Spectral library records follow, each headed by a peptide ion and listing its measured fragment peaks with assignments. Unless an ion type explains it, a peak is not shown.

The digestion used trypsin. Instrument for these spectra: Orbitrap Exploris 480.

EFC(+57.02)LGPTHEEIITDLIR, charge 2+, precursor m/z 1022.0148
110.071	5	imm(H)
120.081	5	imm(F)
133.043	4	imm(C(cam))
175.119	6	y1
368.160	2	internal THE
401.288	6	y3
419.137	4	b3-H2O
437.150	8	b3
617.361	4	y5
619.841	5	y10²⁺
730.442	4	y6
843.529	4	y7
957.507	3	y16²⁺
972.575	8	y8
1101.619	14	y9
1238.674	11	y10
1339.716	2	y11
1436.783	21	y12
1493.798	38	y13
1606.891	16	y14
1766.910	16	y15
2043.018	100	p
Confidence: firm

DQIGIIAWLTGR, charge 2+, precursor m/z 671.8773
143.118	10	internal IG-CO
159.076	5	internal TG
159.092	8	imm(W)
171.114	5	internal IG
175.119	17	y1
187.144	11	internal LT-CO
215.139	14	internal LT
226.084	7	b2-H2O
227.066	10	b2-NH3
244.093	55	b2
284.197	8	internal IGI
357.176	5	b3
397.172	5	b4-NH3
414.197	12	b4
446.272	7	y4
632.351	8	y5
703.385	40	y6
816.469	71	y7
929.553	10	y8
986.576	100	y9
1099.660	33	y10
Confidence: firm